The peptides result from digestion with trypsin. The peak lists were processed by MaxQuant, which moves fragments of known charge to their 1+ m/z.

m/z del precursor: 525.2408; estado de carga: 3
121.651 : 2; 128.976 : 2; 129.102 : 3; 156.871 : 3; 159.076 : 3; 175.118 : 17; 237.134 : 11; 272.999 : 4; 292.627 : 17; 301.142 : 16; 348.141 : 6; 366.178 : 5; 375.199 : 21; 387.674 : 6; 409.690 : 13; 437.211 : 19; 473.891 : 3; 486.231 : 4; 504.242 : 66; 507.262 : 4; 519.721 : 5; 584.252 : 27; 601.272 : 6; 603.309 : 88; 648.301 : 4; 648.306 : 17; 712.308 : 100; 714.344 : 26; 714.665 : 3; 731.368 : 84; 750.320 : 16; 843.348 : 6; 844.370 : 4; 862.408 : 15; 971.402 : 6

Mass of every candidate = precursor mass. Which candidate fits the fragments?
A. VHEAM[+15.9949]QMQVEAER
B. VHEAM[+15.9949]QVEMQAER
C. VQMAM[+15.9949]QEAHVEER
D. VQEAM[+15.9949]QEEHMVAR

VHEAM[+15.9949]QMQVEAER, choice A. Matched ions (b and y): 14 for A, 9 for B, 1 for C and 1 for D.

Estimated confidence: firm
What each peak is: y1 +R (175.118), y3 +AE (375.199), y4 +E (504.242), y5 +V (603.309), y6 +Q (731.368), y7 +M (862.408), b2 +VH (237.134), b3 +E (366.178), b4 +A (437.211), b5 +M[+15.9949] (584.252), b5++ (292.627), b6 +Q (712.308), b7 +M (843.348), b8 +Q (971.402), y4-H2O (486.231), y6-NH3 (714.344), b6-CH4SO (648.306), b6-NH3++ (348.141)